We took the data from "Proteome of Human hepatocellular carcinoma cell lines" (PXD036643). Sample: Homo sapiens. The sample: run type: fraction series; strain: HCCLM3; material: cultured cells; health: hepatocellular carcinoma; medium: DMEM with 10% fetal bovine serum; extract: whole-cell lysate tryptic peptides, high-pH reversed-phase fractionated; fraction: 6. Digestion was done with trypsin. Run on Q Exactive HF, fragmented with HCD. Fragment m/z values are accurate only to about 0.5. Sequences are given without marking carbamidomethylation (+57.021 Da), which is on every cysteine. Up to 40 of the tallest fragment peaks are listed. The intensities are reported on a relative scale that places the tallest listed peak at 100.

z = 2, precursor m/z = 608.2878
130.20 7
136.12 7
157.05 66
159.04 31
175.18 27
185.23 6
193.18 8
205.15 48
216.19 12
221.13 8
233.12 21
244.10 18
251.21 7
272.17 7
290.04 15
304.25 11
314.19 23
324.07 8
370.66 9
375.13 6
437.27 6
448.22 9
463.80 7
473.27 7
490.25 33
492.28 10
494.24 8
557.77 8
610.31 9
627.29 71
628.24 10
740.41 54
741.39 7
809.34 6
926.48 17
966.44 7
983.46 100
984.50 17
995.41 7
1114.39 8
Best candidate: TMGWLHWER
Conf.: 99%
Not ruled out: none
Formula: C56H78N16O13S | Calculated monoisotopic mass: 1214.5655 Da | Explained intensity: 83% | Bond coverage: 8 of 8 | From protein: Alpha-galactosidase A (GLA, P06280) | Precursor neutral mass: 1214.561 Da | Cleavage: one end was not made by the enzyme
Peak assignments:
130.20 7 unassigned
136.12 7 unassigned
157.05 66 y1-H2O
159.04 31 imm. W
175.18 27 y1
185.23 6 unassigned
193.18 8 unassigned
205.15 48 a2
216.19 12 unassigned
221.13 8 unassigned
233.12 21 b2
244.10 18 unassigned
251.21 7 unassigned
272.17 7 b3-H2O
290.04 15 b3
304.25 11 y2
314.19 23 y4^2
324.07 8 unassigned
370.66 9 y5^2
375.13 6 unassigned
437.27 6 unassigned
448.22 9 a4
463.80 7 y6^2
473.27 7 y3-NH3
490.25 33 y3
492.28 10 y7^2
494.24 8 unassigned
557.77 8 y8^2
610.31 9 y4-NH3
627.29 71 y4
628.24 10 y4 M+1
740.41 54 y5
741.39 7 y5 M+1
809.34 6 unassigned
926.48 17 y6
966.44 7 y7-NH3
983.46 100 y7
984.50 17 y7 M+1
995.41 7 unassigned
1114.39 8 unassigned